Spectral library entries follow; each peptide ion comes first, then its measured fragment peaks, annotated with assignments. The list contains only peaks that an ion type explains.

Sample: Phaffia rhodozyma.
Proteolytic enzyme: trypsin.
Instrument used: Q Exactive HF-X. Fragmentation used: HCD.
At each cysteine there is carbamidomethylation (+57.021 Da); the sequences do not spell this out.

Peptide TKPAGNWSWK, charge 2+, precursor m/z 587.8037
129.1023 100 <y(1)-18>
130.0864 2 <y(1)-17>
141.1022 5 <PA-28 internal>
147.1127 4 <y(1)>
159.0917 3 <Imm-W>
169.0971 4 <PA internal>
212.1392 10 <b(2)-18>
213.1232 2 <b(2)-17>
230.1498 20 <b(2)>
333.1917 3 <y(2)>
340.1613 5 <PAGN internal>
420.2234 5 <y(3)>
473.2323 30 <y(8)^2>
526.2407 4 <PAGNW internal>
537.2787 2 <y(9)^2>
606.3027 4 <y(4)>
613.2742 4 <PAGNWS internal>
777.3674 12 <y(6)>
848.4042 12 <y(7)>
927.4484 4 <y(8)-18>
945.4572 75 <y(8)>
Reliability: 99%

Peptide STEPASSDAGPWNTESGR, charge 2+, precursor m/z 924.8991
171.0761 53 <b(2)-18>
175.1190 56 <y(1)>
256.1290 34 <PAS internal>
300.1189 26 <b(3)-18>
319.1714 21 <y(3)>
458.1872 29 <PASSD internal>
766.3420 69 <y(15)^2>
766.8426 100 <y(15)^2 isotope>
916.3785 38 <precursor-17^2>
946.4329 36 <y(8)>
1003.4608 69 <y(9)>
1074.4895 36 <y(10)>
1189.5177 29 <y(11)>
1276.5453 30 <y(12)>
1363.5782 31 <y(13)>
1531.6746 25 <y(15)>
Reliability: 90%

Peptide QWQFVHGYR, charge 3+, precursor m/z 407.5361
110.0714 55 <Imm-H>
120.0808 42 <Imm-F>
136.0755 6 <Imm-Y>
158.0921 5 <y(1)-17>
159.0914 13 <Imm-W>
175.1188 22 <y(1)>
195.0875 5 <HG internal>
237.1347 4 <VH internal>
248.1387 5 <QF-28 internal>
258.1230 6 <y(4)-17^2>
266.6346 100 <y(4)^2>
276.1339 4 <QF internal>
287.1496 5 <a(2)>
297.1345 13 <b(2)-18>
298.1183 16 <b(2)-17>
315.1446 5 <b(2)>
316.1684 15 <y(5)^2>
338.1818 7 <y(2)>
378.1772 4 <y(3)-17>
384.2021 3 <FVH internal>
389.7029 14 <y(6)^2>
395.2032 95 <y(3)>
401.5328 33 <precursor-18^3>
425.1924 33 <b(3)-18>
426.1749 3 <b(3)-17>
445.2190 56 <y(7)-17^2>
515.2338 6 <y(4)-17>
532.2620 88 <y(4)>
572.2607 31 <b(4)-18>
631.3303 19 <y(5)>
671.3298 10 <b(5)-18>
778.3993 9 <y(6)>
Reliability: 99%

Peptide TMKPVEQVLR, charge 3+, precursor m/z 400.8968
158.0925 12 <y(1)-17>
169.1335 38 <PV-28 internal>
175.1189 84 <y(1)>
197.1283 18 <PV internal>
205.1004 72 <a(2)>
226.1554 9 <KP internal>
233.0954 14 <b(2)>
260.1428 13 <MK internal>
271.1762 16 <y(2)-17>
288.2028 78 <y(2)>
325.2228 13 <KPV internal>
326.1711 20 <PVE internal>
387.2710 84 <y(3)>
411.7441 8 <y(7)-18^2>
412.2365 12 <y(7)-17^2>
420.7500 35 <y(7)^2>
454.2657 12 <KPVE internal>
475.7924 11 <y(8)-18^2>
476.2854 22 <y(8)-17^2>
484.7979 38 <y(8)^2>
497.3198 9 <y(4)-18>
498.3029 37 <y(4)-17>
515.3299 78 <y(4)>
557.3112 19 <b(5)>
626.3612 17 <y(5)-18>
627.3480 10 <y(5)-17>
644.3724 44 <y(5)>
686.3542 12 <b(6)>
743.4406 20 <y(6)>
822.4827 10 <y(7)-18>
823.4678 25 <y(7)-17>
840.4933 100 <y(7)>
Reliability: 99%

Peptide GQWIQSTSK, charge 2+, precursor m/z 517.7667
129.1023 100 <y(1)-18>
130.0864 27 <y(1)-17>
147.1127 93 <y(1)>
159.0916 69 <Imm-W>
169.0607 59 <b(2)-17>
186.0872 89 <b(2)>
422.2232 32 <y(4)>
533.2532 25 <y(5)-17>
550.2826 51 <y(5)>
663.3714 56 <y(6)>
849.4466 86 <y(7)>
Reliability: 99%